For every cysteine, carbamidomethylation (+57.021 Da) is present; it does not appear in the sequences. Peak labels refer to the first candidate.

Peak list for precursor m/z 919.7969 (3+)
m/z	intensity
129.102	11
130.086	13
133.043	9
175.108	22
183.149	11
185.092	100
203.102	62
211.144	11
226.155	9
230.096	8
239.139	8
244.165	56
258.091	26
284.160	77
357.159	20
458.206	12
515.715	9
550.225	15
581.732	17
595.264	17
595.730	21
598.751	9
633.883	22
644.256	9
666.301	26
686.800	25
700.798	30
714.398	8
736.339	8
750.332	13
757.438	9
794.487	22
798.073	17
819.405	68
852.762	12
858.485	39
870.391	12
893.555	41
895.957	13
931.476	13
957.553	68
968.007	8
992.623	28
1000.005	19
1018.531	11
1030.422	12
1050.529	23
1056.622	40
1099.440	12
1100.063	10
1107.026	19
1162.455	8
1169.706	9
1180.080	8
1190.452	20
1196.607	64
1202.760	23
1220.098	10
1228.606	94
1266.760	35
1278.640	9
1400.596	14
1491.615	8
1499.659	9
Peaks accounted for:
y2	244.17
y6	757.44
y7	858.49
y8	957.55
y9	1056.62
y10	1169.71
y11	1266.76
y11++	633.88
y15++	895.96
y16++	931.48
y17++	1000.01
y18++	1050.53
y19++	1100.06
y20++	1180.08
y21++	1228.61
y21+++	819.41
b2	203.10
b12++	666.30
b13	1491.62
y1-H2O	129.10
y1-NH3	130.09
y2-H2O	226.16
y7-CH4SO	794.49
y8-CH4SO	893.56
y9-CH4SO	992.62
y11-CH4SO	1202.76
y17-CH4SO++	968.01
y18-CH4SO++	1018.53
y21-CH4SO++	1196.61
y21-NH3++	1220.10
b2-H2O	185.09
b3-H2O	284.16
a2	175.11
internal-PL-CO	183.15
internal-PL	211.14
internal-PC-CO	230.10
internal-PC	258.09
internal-VPC	357.16
internal-TVPC	458.21
internal-PCVTH	595.26
imm(C(cam))	133.04
ID: TTVPCVTHAGFCCPLVVTM(ox)RPIPK
Probability: 0.99
Alternative assignments: none in contention
PTMs: oxidation on M19; Elemental formula: C120H197N33O33S4; Calculated mass: 2756.3634 Da; Mass error: +2.0 ppm; Neutral mass: 2756.369 Da; Residues whose order the peaks leave open: G10-C12, M19-I22, P23-K24

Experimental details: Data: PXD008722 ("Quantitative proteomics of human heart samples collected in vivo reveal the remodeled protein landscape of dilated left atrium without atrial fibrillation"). Organism of origin: Homo sapiens. Sample conditions: material: right atrium biopsy; clinical group: mitral valve regurgitation; fraction: 6. The digestion used trypsin. MS2 spectra: HCD, acquired on Q Exactive.